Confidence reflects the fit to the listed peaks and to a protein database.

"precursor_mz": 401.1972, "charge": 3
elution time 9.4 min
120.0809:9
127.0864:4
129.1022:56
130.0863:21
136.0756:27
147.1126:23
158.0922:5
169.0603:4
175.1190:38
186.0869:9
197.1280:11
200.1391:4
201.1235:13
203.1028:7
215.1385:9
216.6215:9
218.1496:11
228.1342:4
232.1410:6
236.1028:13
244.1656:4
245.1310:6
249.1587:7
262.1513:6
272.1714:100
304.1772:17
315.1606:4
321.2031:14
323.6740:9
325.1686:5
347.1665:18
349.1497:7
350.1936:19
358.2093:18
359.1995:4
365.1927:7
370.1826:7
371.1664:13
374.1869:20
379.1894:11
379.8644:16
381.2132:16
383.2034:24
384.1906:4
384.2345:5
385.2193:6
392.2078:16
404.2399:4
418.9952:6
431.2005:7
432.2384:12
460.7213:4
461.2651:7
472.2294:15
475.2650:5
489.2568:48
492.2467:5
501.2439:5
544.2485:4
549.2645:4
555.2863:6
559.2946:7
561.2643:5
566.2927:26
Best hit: RFQGM(ox)GQYAK, almost certain, 99%
Explained intensity: 42% | Bond coverage: 7 of 9 | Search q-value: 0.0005 | Species: Arabidopsis thaliana | Precursor neutral mass: 1200.570 Da | Stretches of unproven order: R1-F2, G6-Q7
Fragment matches: y1-18 (129.1022); b4 (489.2568); Y immonium (136.0756); y5 (566.2927); y1 (147.1126); y1-17 (130.0863); b2 (304.1772); y3 (381.2132); precursor-64^3 (379.8644); b4-17 (472.2294); y2-17 (201.1235); b3 (432.2384); y2 (218.1496); b3^2 (216.6215); F immonium (120.0809); a4 (461.2651); internal GQY (349.1497); b4^2 (245.1310); y4-17 (492.2467); y5-17 (549.2645); a3 (404.2399); y2-18 (200.1391)

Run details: The sample derives from Arabidopsis thaliana. Experimental condition: strain: Col-0; genotype: wild type; material: thylakoid grana fraction. The digestion used trypsin. The instrument was Q Exactive, and the fragmentation method was HCD.